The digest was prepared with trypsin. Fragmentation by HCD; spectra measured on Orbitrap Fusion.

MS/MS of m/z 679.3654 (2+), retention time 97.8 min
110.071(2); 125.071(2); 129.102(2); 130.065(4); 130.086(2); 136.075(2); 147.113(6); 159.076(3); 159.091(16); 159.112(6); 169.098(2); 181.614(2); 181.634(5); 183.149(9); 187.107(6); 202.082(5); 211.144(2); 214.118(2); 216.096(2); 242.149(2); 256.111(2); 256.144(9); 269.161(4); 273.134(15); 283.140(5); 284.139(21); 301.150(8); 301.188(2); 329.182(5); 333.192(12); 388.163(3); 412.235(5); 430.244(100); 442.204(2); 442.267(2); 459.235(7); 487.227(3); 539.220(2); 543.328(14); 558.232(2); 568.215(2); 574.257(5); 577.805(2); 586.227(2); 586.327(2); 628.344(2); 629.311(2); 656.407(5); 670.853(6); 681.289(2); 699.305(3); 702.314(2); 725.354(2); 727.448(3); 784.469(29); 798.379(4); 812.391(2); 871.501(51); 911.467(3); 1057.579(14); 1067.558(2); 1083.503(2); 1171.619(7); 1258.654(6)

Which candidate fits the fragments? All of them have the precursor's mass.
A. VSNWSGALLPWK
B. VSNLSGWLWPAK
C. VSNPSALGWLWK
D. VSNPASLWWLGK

A, peptide VSNWSGALLPWK. Matching b and y ions: 16 for A, 7 for B, 8 for C and 7 for D.

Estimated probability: 0.99
Peaks accounted for: 129.102 [y1-H2O] | 130.086 [y1-NH3] | 147.113 [y1] | 159.091 [immonium W] | 159.112 [a2] | 169.098 [b2-H2O] | 183.149 [int. LP-CO] | 187.107 [b2] | 202.082 [int. SN] | 211.144 [int. LP] | 216.096 [int. SGA] | 242.149 [int. GAL] | 256.144 [int. PW-CO] | 283.140 [b3-H2O] | 284.139 [int. PW] | 301.150 [b3] | 329.182 [int. SGAL] | 333.192 [y2] | 388.163 [int. SNW] | 412.235 [y3-H2O] | 430.244 [y3] | 459.235 [a4] | 487.227 [b4] | 543.328 [y4] | 574.257 [b5] | 577.805 [y10-NH3^2] | 656.407 [y5] | 670.853 [prec-NH3^2] | 702.314 [b7] | 727.448 [y6] | 784.469 [y7] | 798.379 [b8-NH3] | 871.501 [y8] | 911.467 [b9-NH3] | 1057.579 [y9] | 1171.619 [y10] | 1258.654 [y11]